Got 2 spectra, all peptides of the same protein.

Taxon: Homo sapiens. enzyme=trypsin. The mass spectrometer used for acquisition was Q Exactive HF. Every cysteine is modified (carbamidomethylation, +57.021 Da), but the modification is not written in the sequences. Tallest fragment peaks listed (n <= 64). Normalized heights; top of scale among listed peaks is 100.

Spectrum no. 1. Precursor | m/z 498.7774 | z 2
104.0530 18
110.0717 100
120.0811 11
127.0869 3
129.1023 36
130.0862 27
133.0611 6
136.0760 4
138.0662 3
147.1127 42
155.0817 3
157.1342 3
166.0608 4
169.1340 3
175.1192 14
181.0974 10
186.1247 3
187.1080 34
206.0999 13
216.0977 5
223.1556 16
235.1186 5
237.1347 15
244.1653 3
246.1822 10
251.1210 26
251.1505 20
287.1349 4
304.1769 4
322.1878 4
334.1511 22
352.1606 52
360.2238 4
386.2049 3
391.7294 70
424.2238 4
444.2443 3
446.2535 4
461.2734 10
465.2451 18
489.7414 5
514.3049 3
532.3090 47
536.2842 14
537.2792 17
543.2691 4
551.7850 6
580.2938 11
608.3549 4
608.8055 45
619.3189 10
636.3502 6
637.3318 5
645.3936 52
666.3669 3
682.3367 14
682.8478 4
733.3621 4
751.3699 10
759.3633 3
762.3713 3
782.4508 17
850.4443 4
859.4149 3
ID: DVHLATNVK (confidence 0.99)
Annotation: 110.0717 immonium H; 129.1023 y1-H2O; 130.0862 y1-NH3; 147.1127 y1; 187.1080 a2; 216.0977 int TN; 223.1556 int HL-CO; 237.1347 int VH; 246.1822 y2; 251.1505 int HL; 287.1349 int ATN; 322.1878 int HLA; 334.1511 b3-H2O; 352.1606 b3; 360.2238 y3; 386.2049 int ATNV; 391.7294 y7++; 444.2443 y4-NH3; 461.2734 y4; 465.2451 b4; 514.3049 y5-H2O; 532.3090 y5; 536.2842 b5; 619.3189 b6-H2O; 637.3318 b6; 645.3936 y6; 733.3621 b7-H2O; 751.3699 b7; 782.4508 y7; 850.4443 b8

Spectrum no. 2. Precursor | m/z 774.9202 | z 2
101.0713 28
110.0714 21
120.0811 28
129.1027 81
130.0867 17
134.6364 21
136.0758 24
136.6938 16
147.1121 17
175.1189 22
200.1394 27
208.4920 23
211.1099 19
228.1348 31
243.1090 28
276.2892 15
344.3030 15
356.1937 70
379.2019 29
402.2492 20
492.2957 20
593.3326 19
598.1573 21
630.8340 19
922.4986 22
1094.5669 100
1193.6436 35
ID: LNQVTADTLTLTMK (confidence 0.99)
Annotation: 101.0713 immonium Q; 129.1027 y1-H2O; 130.0867 y1-NH3; 147.1121 y1; 200.1394 a2; 211.1099 b2-NH3; 228.1348 b2; 243.1090 int NQ; 356.1937 b3; 379.2019 y3; 593.3326 y5; 922.4986 y8; 1094.5669 y10; 1193.6436 y11

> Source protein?
UDP-glucuronosyltransferase 3A1 (UGT3A1, Q6NUS8).

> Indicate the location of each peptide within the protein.
DVHLATNVK (339-347), LNQVTADTLTLTMK (412-425).

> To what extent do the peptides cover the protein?
Coverage 4% (23/523 residues).